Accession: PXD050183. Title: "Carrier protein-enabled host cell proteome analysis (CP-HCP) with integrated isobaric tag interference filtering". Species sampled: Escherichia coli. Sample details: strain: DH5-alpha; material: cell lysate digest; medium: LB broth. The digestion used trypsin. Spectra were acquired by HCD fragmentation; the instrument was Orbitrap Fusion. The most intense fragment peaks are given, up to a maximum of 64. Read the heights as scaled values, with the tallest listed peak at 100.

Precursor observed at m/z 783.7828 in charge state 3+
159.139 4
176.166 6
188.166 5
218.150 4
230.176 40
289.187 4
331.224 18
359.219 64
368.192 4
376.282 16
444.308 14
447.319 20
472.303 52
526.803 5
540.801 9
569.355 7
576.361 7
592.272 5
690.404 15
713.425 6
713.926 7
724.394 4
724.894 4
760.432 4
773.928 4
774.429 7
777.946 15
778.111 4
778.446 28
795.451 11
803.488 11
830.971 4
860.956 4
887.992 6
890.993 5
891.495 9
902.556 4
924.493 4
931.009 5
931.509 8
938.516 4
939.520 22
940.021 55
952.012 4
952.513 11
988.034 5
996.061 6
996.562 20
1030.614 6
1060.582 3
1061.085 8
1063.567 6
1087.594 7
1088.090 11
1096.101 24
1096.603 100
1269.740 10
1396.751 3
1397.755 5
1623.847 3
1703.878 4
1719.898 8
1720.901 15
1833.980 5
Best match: (+229.16)-ELPPEERPAAGAVINEAK(+229.16), confident, 99%
Modified residues: a TMT 6/10/11-plex tag on the N-terminus and a TMT 6/10/11-plex tag on K18 | Chemical formula: C98[13C]8H175N25[15N]2O32 | Monoisotopic mass: 2348.3106 Da | Error: +6.8 ppm | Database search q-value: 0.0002 | Protein match: Phenylalanine--tRNA ligase alpha subunit (pheS, P67037) | Residues: 47-64 | Species: Escherichia coli | Precursor neutral mass: 2348.327 Da | Order not shown by the fragments: P4-E5, P8-A10, G11-A12
What each peak is:
159.139 4 ?
176.166 6 ?
188.166 5 ?
218.150 4 ?
230.176 40 ?
289.187 4 ?
331.224 18 a1
359.219 64 b1
368.192 4 int(PAAGA)
376.282 16 y1
444.308 14 a2
447.319 20 y2
472.303 52 b2
526.803 5 ?
540.801 9 b7^2+
569.355 7 b3
576.361 7 y3
592.272 5 ?
690.404 15 y4
713.425 6 y12^2+
713.926 7 y12^2+ 13C
724.394 4 b12^2+
724.894 4 b12^2+ 13C
760.432 4 ?
773.928 4 b13^2+
774.429 7 b13^2+ 13C
777.946 15 y13^2+
778.111 4 p-17^3+
778.446 28 ?
795.451 11 b5
803.488 11 y5
830.971 4 ?
860.956 4 ?
887.992 6 ?
890.993 5 y15^2+
891.495 9 y15^2+ 13C
902.556 4 y6
924.493 4 b6
931.009 5 y16-17^2+
931.509 8 y16-17^2+ 13C
938.516 4 ?
939.520 22 y16^2+
940.021 55 ?
952.012 4 b16^2+
952.513 11 ?
988.034 5 ?
996.061 6 y17^2+
996.562 20 ?
1030.614 6 y8
1060.582 3 ?
1061.085 8 ?
1063.567 6 b7-17
1087.594 7 ?
1088.090 11 ?
1096.101 24 ?
1096.603 100 ?
1269.740 10 y11
1396.751 3 ?
1397.755 5 ?
1623.847 3 ?
1703.878 4 ?
1719.898 8 ?
1720.901 15 ?
1833.980 5 ?